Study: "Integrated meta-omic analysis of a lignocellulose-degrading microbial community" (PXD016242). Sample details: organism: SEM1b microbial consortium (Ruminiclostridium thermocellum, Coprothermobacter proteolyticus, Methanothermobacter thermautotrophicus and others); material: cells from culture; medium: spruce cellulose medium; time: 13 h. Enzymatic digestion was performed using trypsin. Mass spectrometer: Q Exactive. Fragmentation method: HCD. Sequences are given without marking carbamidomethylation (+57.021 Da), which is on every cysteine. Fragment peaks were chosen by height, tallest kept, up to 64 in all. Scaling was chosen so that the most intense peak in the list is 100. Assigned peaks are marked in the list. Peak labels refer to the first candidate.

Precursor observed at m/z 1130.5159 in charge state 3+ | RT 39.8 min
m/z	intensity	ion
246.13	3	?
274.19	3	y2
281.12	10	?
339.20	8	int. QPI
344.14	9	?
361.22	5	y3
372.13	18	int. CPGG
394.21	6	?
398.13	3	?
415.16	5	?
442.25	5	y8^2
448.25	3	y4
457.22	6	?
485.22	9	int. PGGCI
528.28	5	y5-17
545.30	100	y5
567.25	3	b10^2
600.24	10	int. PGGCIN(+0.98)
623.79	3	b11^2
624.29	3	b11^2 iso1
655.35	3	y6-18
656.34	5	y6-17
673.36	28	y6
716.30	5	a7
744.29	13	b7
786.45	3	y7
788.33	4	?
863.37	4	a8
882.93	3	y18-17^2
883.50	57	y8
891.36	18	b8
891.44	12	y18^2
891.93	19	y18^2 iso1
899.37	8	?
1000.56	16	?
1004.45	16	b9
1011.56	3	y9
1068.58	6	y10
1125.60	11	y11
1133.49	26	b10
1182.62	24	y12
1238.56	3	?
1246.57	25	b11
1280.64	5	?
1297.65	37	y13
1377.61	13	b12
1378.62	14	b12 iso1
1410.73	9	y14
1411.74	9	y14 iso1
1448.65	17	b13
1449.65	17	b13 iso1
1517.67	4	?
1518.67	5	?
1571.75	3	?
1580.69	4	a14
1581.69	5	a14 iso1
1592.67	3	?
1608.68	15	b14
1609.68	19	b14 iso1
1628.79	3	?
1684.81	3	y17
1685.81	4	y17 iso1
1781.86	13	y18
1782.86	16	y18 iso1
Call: AGEADYHFIEIMACPGGCIN(+0.98)GGGQPIQPSSVR - 99%
Calculated monoisotopic mass: 3388.5275 Da | Precursor error: -0.5 ppm | Matched intensity: 87% | Protein match: Hydrogenase, Fe-only (Cthe_0342, A3DCA1) | Position in protein: 487-518 | Neutral mass: 3388.526 Da